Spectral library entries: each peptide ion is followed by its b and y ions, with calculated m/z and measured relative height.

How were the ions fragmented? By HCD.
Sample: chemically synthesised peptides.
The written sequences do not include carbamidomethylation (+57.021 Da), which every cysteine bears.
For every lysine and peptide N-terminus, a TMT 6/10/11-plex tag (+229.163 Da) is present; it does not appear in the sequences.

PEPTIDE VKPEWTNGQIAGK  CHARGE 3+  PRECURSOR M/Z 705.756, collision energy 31
343.752=11[b2^2] 376.276=11[y1] 433.297=44[y2] 456.800=22[b4^2] 504.334=89[y3]
549.839=22[b5^2] 600.363=22[b6^2] 617.418=44[y4] 657.385=33[b7^2] 685.895=22[b8^2]
749.925=100[b9^2] 802.498=33[y6] 806.467=56[b10^2] 841.985=22[b11^2] 916.541=11[y7]

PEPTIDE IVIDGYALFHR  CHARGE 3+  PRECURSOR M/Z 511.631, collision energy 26
175.119=13[y1] 230.127=8[y3^2] 286.669=22[y4^2] 312.178=19[y2] 322.187=28[y5^2]
343.254=6[b1] 403.719=10[y6^2] 432.230=21[y7^2] 442.323=31[b2] 459.246=71[y3]
489.743=7[y8^2] 546.285=1[y9^2] 555.407=20[b3] 572.330=69[y4] 643.367=70[y5]
670.434=24[b4] 679.887=3[b10^2] 727.455=100[b5] 806.431=6[y6] 863.452=8[y7]
890.518=36[b6] 961.556=35[b7] 978.479=8[y8] 1074.640=5[b8] 1221.708=2[b9]

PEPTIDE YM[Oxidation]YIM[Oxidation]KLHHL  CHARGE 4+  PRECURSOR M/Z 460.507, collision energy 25
132.102=1[y1] 136.078=24[y3^3] 269.161=10[y2] 341.871=3[y6^3] 379.565=4[y7^3]
393.234=17[b1] 406.220=3[y3] 433.920=2[y8^3] 438.784=12[y5^2] 512.302=100[y6^2]
519.304=2[y4] 540.269=32[b2] 568.844=22[y7^2] 569.975=4[b9^3] 650.376=11[y8^2]
660.858=1[b6^2] 703.332=29[b3] 816.416=2[b4]

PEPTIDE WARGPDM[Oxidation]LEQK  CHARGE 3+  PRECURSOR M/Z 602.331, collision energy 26
322.198=4[b3^2] 350.708=2[b4^2] 376.276=5[y1] 416.250=2[b1] 456.748=100[b6^2]
487.287=2[b2] 504.334=11[y2] 530.266=4[b7^2] 586.808=3[b8^2] 633.377=7[y3]
651.329=11[b9^2] 695.372=3[y10^2] 715.358=3[b10^2] 746.461=3[y4] 893.496=31[y5]
1162.598=2[y8]

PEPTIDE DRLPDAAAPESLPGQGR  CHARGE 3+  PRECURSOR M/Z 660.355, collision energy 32
175.119=8[y1] 232.140=3[y2] 251.153=10[b2^2] 257.640=5[y5^2] 307.695=3[b3^2]
345.197=3[b1] 413.735=100[b5^2] 417.220=3[y4] 449.253=15[b6^2] 470.746=25[y9^2]
484.772=39[b7^2] 501.298=3[b2] 514.273=66[y5] 520.290=59[b8^2] 568.817=5[b9^2]
627.357=10[y6] 633.338=21[b10^2] 676.854=21[b11^2] 714.389=36[y7] 733.396=18[b12^2]
810.433=5[b14^2] 817.934=5[y16^2] 826.462=7[b5] 843.432=18[y8] 874.462=2[b15^2]
897.499=3[b6] 902.973=3[b16^2] 940.485=66[y9] 968.536=11[b7] 1039.573=23[b8]
1082.559=3[y11] 1153.596=26[y12] 1365.676=3[y14]

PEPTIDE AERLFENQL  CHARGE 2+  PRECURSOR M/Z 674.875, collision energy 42
132.102=28[y1] 260.160=10[y2] 301.207=49[b1] 350.221=15[b4^2] 374.203=8[y3]
423.755=23[b5^2] 430.250=77[b2] 488.277=92[b6^2] 545.298=100[b7^2] 586.351=23[b3]
609.327=36[b8^2] 699.435=8[b4] 846.503=10[b5] 919.500=23[y7] 975.546=23[b6]
1048.542=13[y8] 1089.589=21[b7]